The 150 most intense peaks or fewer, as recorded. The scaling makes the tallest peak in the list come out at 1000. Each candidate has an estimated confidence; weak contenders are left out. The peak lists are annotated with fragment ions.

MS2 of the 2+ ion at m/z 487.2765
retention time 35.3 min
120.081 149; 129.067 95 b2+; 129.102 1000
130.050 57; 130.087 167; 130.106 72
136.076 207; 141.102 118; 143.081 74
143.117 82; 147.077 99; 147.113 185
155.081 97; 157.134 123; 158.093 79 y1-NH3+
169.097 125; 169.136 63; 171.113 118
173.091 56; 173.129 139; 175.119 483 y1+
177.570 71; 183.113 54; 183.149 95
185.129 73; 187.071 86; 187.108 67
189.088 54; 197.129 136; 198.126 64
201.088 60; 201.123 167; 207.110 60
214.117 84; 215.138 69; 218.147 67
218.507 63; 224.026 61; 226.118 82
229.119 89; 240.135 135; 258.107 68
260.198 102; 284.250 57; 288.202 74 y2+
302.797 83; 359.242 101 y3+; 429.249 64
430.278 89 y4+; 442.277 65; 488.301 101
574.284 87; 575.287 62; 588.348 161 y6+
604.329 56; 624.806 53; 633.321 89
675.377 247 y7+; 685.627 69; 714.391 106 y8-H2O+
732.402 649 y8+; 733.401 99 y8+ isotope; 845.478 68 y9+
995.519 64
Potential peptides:
1) GALGSGTAALR (99%)
Chemical formula: C40H72N14O14; Precursor error: +3.3 ppm; Intensity explained: 29%; Backbone bonds with an ion: 8 of 10; Peptide ends: one end was not made by the enzyme

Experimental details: Sample details: material: conidial surface peptides (trypsin shaving); medium: potato dextrose agar. Enzyme: trypsin. These spectra were measured on Q Exactive HF.